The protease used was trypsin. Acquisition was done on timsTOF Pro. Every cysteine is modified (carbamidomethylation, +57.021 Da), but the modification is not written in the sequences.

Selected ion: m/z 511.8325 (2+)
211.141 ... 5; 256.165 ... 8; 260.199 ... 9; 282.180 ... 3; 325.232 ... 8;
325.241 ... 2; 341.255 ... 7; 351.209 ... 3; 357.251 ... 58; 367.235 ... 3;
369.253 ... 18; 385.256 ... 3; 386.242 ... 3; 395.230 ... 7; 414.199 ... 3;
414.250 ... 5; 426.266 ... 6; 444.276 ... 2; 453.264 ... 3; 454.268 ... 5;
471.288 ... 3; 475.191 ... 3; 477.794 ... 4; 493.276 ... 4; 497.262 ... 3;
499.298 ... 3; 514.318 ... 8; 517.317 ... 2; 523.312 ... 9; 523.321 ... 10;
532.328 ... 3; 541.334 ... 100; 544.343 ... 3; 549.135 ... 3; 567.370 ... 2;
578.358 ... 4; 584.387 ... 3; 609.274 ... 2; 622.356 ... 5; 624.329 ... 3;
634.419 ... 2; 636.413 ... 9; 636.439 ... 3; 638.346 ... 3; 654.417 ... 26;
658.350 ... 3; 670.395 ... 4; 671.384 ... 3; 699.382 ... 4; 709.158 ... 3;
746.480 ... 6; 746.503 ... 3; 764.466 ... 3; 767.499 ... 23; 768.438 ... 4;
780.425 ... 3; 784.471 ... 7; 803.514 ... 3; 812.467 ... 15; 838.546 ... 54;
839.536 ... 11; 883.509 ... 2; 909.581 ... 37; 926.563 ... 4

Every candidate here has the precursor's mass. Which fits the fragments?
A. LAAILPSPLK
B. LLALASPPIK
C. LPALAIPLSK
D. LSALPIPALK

Chosen: A (LAAILPSPLK). Ion matches (b and y): 10 for A, 4 for B, 4 for C and 2 for D.

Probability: 99%
Labelled peaks:
256.165  b3
260.199  y2
341.255  a4
357.251  y3
369.253  b4
395.230  LPSP internal
426.266  y4-H2O
444.276  y4
523.321  y5-H2O
541.334  y5
636.413  y6-H2O
654.417  y6
767.499  y7
838.546  y8
909.581  y9